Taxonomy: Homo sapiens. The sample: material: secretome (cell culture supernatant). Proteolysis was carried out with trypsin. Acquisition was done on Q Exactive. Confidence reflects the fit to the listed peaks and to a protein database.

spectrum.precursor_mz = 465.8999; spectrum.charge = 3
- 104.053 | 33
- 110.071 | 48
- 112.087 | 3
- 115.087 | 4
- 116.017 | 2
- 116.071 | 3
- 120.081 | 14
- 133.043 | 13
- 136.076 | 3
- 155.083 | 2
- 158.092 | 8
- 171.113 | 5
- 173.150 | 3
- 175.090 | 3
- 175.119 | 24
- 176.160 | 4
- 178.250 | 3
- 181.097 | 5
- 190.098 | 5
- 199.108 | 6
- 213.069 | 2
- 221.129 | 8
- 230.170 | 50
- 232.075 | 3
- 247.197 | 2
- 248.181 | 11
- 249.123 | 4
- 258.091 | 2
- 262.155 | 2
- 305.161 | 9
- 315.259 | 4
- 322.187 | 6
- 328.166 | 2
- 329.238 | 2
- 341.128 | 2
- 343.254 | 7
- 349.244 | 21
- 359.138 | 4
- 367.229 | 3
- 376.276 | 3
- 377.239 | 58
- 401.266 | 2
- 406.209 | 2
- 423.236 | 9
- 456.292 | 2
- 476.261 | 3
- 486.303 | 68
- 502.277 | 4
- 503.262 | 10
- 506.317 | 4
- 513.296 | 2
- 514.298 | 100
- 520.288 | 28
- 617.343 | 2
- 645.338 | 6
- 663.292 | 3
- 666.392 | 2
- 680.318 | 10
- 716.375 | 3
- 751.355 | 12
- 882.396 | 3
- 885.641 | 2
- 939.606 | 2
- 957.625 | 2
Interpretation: [+229.1629]-FHMAC[+57.0215]PTFR
Est. probability: 0.99
Molecular formula: C60[13C]4H95N16[15N]O14S2 | Monoisotopic mass: 1394.6790 Da | Mass error: -0.8 ppm | Share of listed intensity explained: 86% | Bonds covered: 8 of 8 | From protein: F-box only protein 3 (FBXO3, Q9UK99)
Marked peaks: M immonium (104.053), H immonium (110.071), R-NH3 immonium (112.087), F immonium (120.081), C(cam) immonium (133.043), y1-NH3 (158.092), int. PT-CO (171.113), y1 (175.119), int. PT-H2O (181.097), int. PT (199.108), int. TF-CO (221.129), whole tag (230.170), int. AC[+57.0215] (232.075), int. TF (249.123), int. C[+57.0215]P (258.091), y2-NH3 (305.161), y2 (322.187), int. C[+57.0215]PT-H2O (341.128), a1 (349.244), int. C[+57.0215]PT (359.138), b1 (377.239), y3-NH3 (406.209), y3 (423.236), a2 (486.303), y4-H2O (502.277), y4-NH3 (503.262), b2 (514.298), y4 (520.288), a3 (617.343), b3 (645.338), y5-NH3 (663.292), y5 (680.318), b4 (716.375), y6 (751.355), y7 (882.396)